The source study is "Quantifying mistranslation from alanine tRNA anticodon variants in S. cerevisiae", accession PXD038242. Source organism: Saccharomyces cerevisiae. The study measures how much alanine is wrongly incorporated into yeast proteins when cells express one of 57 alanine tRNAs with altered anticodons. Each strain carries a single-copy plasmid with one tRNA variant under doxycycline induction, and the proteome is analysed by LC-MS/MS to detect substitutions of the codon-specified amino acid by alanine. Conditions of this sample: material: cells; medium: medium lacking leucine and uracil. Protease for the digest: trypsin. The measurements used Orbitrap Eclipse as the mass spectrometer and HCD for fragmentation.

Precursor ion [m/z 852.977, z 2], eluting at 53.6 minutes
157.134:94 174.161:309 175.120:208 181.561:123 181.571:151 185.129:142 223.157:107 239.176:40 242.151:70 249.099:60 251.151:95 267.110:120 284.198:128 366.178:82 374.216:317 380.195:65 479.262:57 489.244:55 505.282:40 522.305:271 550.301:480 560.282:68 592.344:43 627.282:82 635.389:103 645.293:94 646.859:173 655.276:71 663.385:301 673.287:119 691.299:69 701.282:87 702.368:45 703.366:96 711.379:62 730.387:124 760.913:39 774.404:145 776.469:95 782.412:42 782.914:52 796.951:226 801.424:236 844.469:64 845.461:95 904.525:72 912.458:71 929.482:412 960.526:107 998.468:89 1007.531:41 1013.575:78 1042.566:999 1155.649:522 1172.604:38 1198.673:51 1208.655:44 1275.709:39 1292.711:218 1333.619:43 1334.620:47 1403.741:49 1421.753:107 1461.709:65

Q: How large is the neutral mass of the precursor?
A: By the relation M = (m/z − 1.00728) × 2, M is 1703.939 Da.

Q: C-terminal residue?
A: R, that is, arginine.

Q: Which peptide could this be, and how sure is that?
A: ALVEHIIQAK[+42.0106]ADAQR
P(correct): 99%
Competing matches: none in contention

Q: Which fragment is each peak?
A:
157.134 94 a2
174.161 309 n/a
175.120 208 y1
181.561 123 n/a
181.571 151 n/a
185.129 142 b2
223.157 107 int HI-CO
239.176 40 n/a
242.151 70 int IQ
249.099 60 int EH-H2O
251.151 95 int HI
267.110 120 int EH
284.198 128 b3
366.178 82 int VEH
374.216 317 y3
380.195 65 int EHI
479.262 57 int LVEH
489.244 55 y4
505.282 40 n/a
522.305 271 a5
550.301 480 b5
560.282 68 y5
592.344 43 n/a
627.282 82 n/a
635.389 103 a6
645.293 94 n/a
646.859 173 y11(2+)
655.276 71 n/a
663.385 301 b6
673.287 119 n/a
691.299 69 n/a
701.282 87 n/a
702.368 45 n/a
703.366 96 n/a
711.379 62 y12(2+)
730.387 124 y6
760.913 39 y13(2+)
774.404 145 n/a
776.469 95 b7
782.412 42 n/a
782.914 52 n/a
796.951 226 n/a
801.424 236 y7
844.469 64 prec-NH3(2+)
845.461 95 n/a
904.525 72 b8
912.458 71 y8-NH3
929.482 412 y8
960.526 107 n/a
998.468 89 n/a
1007.531 41 n/a
1013.575 78 n/a
1042.566 999 y9
1155.649 522 y10
1172.604 38 n/a
1198.673 51 n/a
1208.655 44 n/a
1275.709 39 n/a
1292.711 218 y11
1333.619 43 n/a
1334.620 47 n/a
1403.741 49 y12-H2O
1421.753 107 y12
1461.709 65 n/a

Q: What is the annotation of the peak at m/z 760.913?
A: Ion: y13(2+). m/z: 760.913. Corresponds to the last 13 residues (VEHIIQAKADAQR), charge 2+.

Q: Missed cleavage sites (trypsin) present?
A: Zero missed sites.

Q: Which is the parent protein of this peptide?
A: Large ribosomal subunit protein eL19A (RPL19A, P0CX82), residues 137 to 151.

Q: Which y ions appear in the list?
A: y1, y3, y4, y5, y6, y7, y8, y9, y10, y11, y12 and y13.